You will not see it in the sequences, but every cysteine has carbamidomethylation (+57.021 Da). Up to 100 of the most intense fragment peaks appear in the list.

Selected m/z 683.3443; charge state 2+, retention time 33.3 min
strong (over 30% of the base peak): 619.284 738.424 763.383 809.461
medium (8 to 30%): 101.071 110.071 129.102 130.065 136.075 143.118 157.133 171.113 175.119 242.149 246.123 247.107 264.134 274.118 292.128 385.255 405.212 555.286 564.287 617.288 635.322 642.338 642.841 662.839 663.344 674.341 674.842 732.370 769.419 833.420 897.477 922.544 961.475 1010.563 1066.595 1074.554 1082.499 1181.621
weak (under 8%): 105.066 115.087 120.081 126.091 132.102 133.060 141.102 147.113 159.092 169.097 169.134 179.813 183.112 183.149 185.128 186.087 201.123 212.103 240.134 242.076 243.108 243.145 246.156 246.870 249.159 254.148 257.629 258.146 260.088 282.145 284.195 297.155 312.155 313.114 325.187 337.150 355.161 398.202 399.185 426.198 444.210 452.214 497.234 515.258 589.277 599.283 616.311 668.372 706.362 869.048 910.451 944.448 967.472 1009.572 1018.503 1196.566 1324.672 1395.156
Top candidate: QYLQTLPEM[Oxidation]AR, 98%
Mods: oxidation on M9
Theoretical neutral mass: 1364.6758 Da
Precursor mass error: -1.3 ppm
Share of listed intensity explained: 33%
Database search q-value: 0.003
Protein match: Uncharacterized protein Rv1488 (Rv1488, P9WPR9)
Residues: 277-287
Taxon: Mycobacterium tuberculosis
Order taken from the database: Q1-Y2, P7-M9
Identified fragments:
ion	m/z
y1	175.119
y2	246.156
y5	619.284
y6	732.370
y7	833.420
y8	961.475
y9	1074.554
b2	292.128
b3	405.212
y5-CH4SO	555.286
y6-CH4SO	668.372
y7-CH4SO	769.419
y8-CH4SO	897.477
y8-NH3	944.448
y9-CH4SO	1010.563
b2-H2O	274.118
b4-H2O	515.258
b5-H2O	616.311
b5-NH3	617.288
a1	101.071
a2	264.134
p-H2O^2	674.341
Y immonium	136.075
p-H2O^2 isotope	674.842

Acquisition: Species in the dataset: Homo sapiens and Mycobacterium tuberculosis H37Rv. Conditions of this sample: material: exhaled breath condensate; extract: total protein, trypsin digest. The protein sample was treated with trypsin for digestion. Instrument | Q Exactive HF-X.